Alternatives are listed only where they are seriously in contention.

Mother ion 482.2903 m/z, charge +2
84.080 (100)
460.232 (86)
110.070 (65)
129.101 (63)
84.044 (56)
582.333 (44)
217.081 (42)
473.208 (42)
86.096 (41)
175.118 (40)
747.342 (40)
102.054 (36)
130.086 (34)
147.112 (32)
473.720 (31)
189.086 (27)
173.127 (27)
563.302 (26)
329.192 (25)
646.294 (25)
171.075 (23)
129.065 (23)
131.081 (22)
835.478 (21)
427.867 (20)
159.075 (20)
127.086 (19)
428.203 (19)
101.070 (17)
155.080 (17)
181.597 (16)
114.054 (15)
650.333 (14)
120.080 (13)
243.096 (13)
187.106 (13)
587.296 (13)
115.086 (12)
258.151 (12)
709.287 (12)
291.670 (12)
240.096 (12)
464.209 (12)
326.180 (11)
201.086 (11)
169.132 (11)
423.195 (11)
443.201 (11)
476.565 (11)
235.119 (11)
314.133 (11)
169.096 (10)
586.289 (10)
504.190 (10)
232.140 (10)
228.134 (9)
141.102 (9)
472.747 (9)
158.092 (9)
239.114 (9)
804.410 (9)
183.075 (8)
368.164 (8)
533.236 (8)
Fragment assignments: y1 +R at 175.12; y6 at 582.33; y6(2+) at 291.67; y9 +GPV at 835.48; y1-NH3 at 158.09; y3-NH3 at 326.18; b2-NH3 at 169.10; immonium K-NH3 at 84.08
ID: KGPVPAAPAR
Chance of being right: 0.60

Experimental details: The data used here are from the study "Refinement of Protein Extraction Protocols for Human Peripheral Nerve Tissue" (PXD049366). Species: Homo sapiens. Sample conditions: material: sural nerve tissue, fresh frozen; extract: RIPA buffer then 8 M urea, Bullet Blender; dose: 10000 µg tissue. Protein cleavage by trypsin. Mass spectrometer Orbitrap Eclipse, fragmentation HCD.